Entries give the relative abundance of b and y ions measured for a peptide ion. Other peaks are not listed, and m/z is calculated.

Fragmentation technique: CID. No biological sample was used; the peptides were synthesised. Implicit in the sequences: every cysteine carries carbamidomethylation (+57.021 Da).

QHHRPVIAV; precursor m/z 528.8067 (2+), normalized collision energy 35
189.123 4 y_2
266.125 32 b_2
280.146 1 b_4^2+
302.207 9 y_3
327.719 1 y_6^2+
378.207 3 b_6^2+
396.248 9 y_7^2+
401.276 1 y_4
403.184 7 b_3
434.749 30 b_7^2+
464.777 17 y_8^2+
470.267 76 b_8^2+
498.329 47 y_5
559.285 18 b_4
654.430 25 y_6
656.338 1 b_5
755.406 7 b_6
791.489 100 y_7
868.490 2 b_7
928.548 1 y_8
939.527 1 b_8

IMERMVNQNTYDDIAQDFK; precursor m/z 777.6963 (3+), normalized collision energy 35
245.132 3 b_2
269.137 1 y_4^2+
294.181 6 y_2
331.162 2 b_5^2+
374.174 3 b_3
409.208 10 y_3
476.225 2 y_8^2+
530.276 6 b_4
537.267 13 y_4
557.756 6 y_9^2+
558.768 12 b_9^2+
608.280 42 y_10^2+
608.304 42 y_5
609.292 31 b_10^2+
661.316 14 b_5
665.302 16 y_11^2+
690.824 12 b_11^2+
721.388 20 y_6
748.337 10 b_12^2+
760.384 100 b_6
786.352 2 y_13^2+
805.851 13 b_13^2+
835.886 1 y_14^2+
836.415 13 y_7
862.393 28 b_14^2+
874.427 11 b_7
897.911 4 b_15^2+
951.442 38 y_8
961.940 3 b_16^2+
979.457 2 y_16^2+
1002.486 5 b_8
1019.454 17 b_17^2+
1092.988 14 b_18^2+
1109.499 1 y_18^2+
1114.505 35 y_9
1116.529 3 b_9
1215.553 11 y_10
1329.596 8 y_11
1380.640 1 b_11
1457.654 1 y_12

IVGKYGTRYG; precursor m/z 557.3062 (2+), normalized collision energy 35
213.160 8 b_2
239.103 1 y_2
270.181 2 b_3
277.140 1 y_5^2+
281.173 1 b_5^2+
309.684 1 b_6^2+
358.672 1 y_6^2+
395.204 3 y_3
398.276 7 b_4
422.719 6 y_7^2+
438.259 8 b_8^2+
451.230 90 y_8^2+
496.251 4 y_4
500.764 35 y_9^2+
519.790 9 b_9^2+
553.273 13 y_5
561.340 1 b_5
618.361 1 b_6
716.336 100 y_6
719.409 2 b_7
844.431 4 y_7
875.510 2 b_8
901.453 54 y_8
1000.521 2 y_9

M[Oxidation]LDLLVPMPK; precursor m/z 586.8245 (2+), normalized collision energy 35
244.166 15 y_2
261.127 16 b_2
375.206 3 y_3
376.154 20 b_3
399.251 1 y_7^2+
472.259 100 y_4
489.238 25 b_4
571.327 56 y_5
602.322 24 b_5
684.411 41 y_6
701.390 65 b_6
797.495 23 y_7
798.443 11 b_7
912.522 43 y_8
929.483 13 b_8
1025.606 2 y_9
1026.536 2 b_9

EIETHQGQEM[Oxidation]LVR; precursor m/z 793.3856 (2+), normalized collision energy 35
243.134 1 b_2
274.187 4 y_2
372.177 2 b_3
387.271 8 y_3
396.208 1 y_6^2+
398.185 1 b_7^2+
424.718 1 y_7^2+
462.215 1 b_8^2+
473.224 2 b_4
488.748 2 y_8^2+
534.307 15 y_4
557.277 30 y_9^2+
600.253 3 b_10^2+
607.801 75 y_10^2+
610.283 22 b_5
656.796 1 b_11^2+
663.349 37 y_5
672.322 30 y_11^2+
706.330 4 b_12^2+
728.864 16 y_12^2+
738.342 45 b_6
848.429 100 y_7
923.422 9 b_8
976.488 74 y_8
1052.464 12 b_9
1113.547 25 y_9
1199.500 4 b_10
1214.595 11 y_10
1312.584 4 b_11
1343.637 4 y_11
1411.652 17 b_12

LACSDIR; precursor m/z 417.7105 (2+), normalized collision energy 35
175.119 3 y_1
185.128 27 b_2
288.203 62 y_2
325.650 61 y_5^2+
345.159 19 b_3
361.169 6 y_6^2+
403.230 4 y_3
432.191 1 b_4
490.262 31 y_4
547.218 41 b_5
650.293 100 y_5
660.302 2 b_6
721.330 13 y_6

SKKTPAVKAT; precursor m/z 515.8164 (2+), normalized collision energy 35
191.103 2 y_2
216.134 26 b_2
245.155 1 y_5^2+
293.682 1 y_6^2+
307.187 1 b_6^2+
319.198 14 y_3
344.205 13 y_7^2+
344.229 13 b_3
356.721 1 b_7^2+
408.253 7 y_8^2+
418.266 5 y_4
420.769 54 b_8^2+
445.277 25 b_4
456.287 100 b_9^2+
472.300 3 y_9^2+
489.303 4 y_5
542.330 1 b_5
586.356 48 y_6
613.367 3 b_6
687.404 36 y_7
712.435 32 b_7
815.499 46 y_8
840.530 13 b_8
911.567 1 b_9

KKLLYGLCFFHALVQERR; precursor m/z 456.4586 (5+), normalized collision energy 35
129.102 1 b_2^2+
154.092 1 y_3^3+
161.793 1 b_4^3+
166.114 4 y_2^2+
175.119 2 y_1
216.148 1 b_5^3+
235.155 1 b_6^3+
242.186 1 b_4^2+
257.197 1 b_2
267.496 1 y_6^3+
272.850 1 b_7^3+
291.175 1 y_7^3+
323.718 3 b_5^2+
326.193 2 b_8^3+
331.220 3 y_2
336.861 4 y_8^3+
344.198 2 y_5^2+
352.229 1 b_6^2+
370.281 1 b_3
375.216 1 b_9^3+
400.741 6 y_6^2+
424.239 1 b_10^3+
434.907 9 y_10^3+
436.259 12 y_7^2+
460.263 1 y_3
469.925 1 b_11^3+
483.365 10 b_4
488.251 100 y_11^3+
488.786 100 b_8^2+
493.604 1 b_12^3+
504.789 8 y_8^2+
531.299 1 b_13^3+
544.952 35 y_13^3+
562.320 2 b_9^2+
564.322 1 b_14^3+
578.323 11 y_9^2+
588.321 1 y_4
599.307 13 y_14^3+
635.854 1 b_10^2+
646.429 2 b_5
650.022 1 b_16^3+
651.857 16 y_10^2+
674.696 1 y_16^3+
687.390 1 y_5
702.056 1 b_17^3+
703.450 1 b_6
704.384 1 b_11^2+
717.395 1 y_17^3+
731.872 18 y_11^2+
739.902 1 b_12^2+
788.414 1 y_12^2+
796.445 1 b_13^2+
800.474 1 y_6
816.534 1 b_7
816.925 1 y_13^2+
845.979 1 b_14^2+
871.511 1 y_7
898.457 1 y_14^2+
910.008 1 b_15^2+
954.999 1 y_15^2+
974.529 1 b_16^2+
976.565 1 b_8
1052.580 1 b_17^2+
1075.588 1 y_17^2+
1270.702 1 b_10
1302.707 1 y_10

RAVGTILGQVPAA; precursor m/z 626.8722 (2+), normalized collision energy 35
228.146 1 b_2
258.145 48 y_3
327.214 1 b_3
356.229 1 b_7^2+
357.213 9 y_4
384.235 1 b_4
384.740 1 b_8^2+
448.769 4 b_9^2+
485.272 4 y_5
485.283 4 b_5
498.303 17 b_10^2+
542.293 5 y_6
546.830 6 b_11^2+
582.348 19 b_12^2+
598.367 7 b_6
655.377 4 y_7
711.451 10 b_7
768.461 3 y_8
768.473 3 b_8
869.509 1 y_9
896.531 16 b_9
926.531 1 y_10
995.600 100 b_10
1025.599 1 y_11
1092.652 1 b_11
1096.636 1 y_12
1163.690 1 b_12

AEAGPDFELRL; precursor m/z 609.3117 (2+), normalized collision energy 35
201.087 13 b_2
272.124 7 b_3
288.203 12 y_2
329.146 7 b_4
339.203 1 y_5^2+
401.287 12 y_3
426.198 1 b_5
445.243 36 y_7^2+
473.753 13 y_8^2+
509.272 100 y_9^2+
530.330 20 y_4
541.225 4 b_6
543.764 25 b_10^2+
573.793 3 y_10^2+
677.398 11 y_5
688.294 5 b_7
792.425 3 y_6
817.336 5 b_8
889.478 37 y_7
930.420 7 b_9
946.499 34 y_8
1017.536 29 y_9
1086.521 1 b_10
1146.579 1 y_10

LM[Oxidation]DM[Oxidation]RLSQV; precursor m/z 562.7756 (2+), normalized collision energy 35
246.145 14 y_2
261.127 14 b_2
333.177 21 y_3
375.202 4 y_6^2+
376.154 11 b_3
432.716 21 y_7^2+
440.207 25 b_7^2+
446.261 92 y_4
506.234 100 y_8^2+
523.189 23 b_4
602.362 24 y_5
679.290 13 b_5
749.397 13 y_6
792.374 54 b_6
864.424 57 y_7
879.406 47 b_7
1007.465 6 b_8
1011.460 2 y_8

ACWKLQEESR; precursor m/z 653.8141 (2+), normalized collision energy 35
232.075 18 b_2
262.151 30 y_2
330.170 5 b_5^2+
381.193 7 y_6^2+
391.194 33 y_3
394.200 14 b_6^2+
418.154 11 b_3
520.236 37 y_4
523.242 27 b_8^2+
538.280 100 y_8^2+
546.249 21 b_4
618.296 64 y_9^2+
648.295 17 y_5
659.333 7 b_5
761.379 87 y_6
787.392 9 b_6
889.474 39 y_7
916.435 19 b_7
1045.477 25 b_8
1075.553 20 y_8
1132.509 11 b_9
1235.584 1 y_9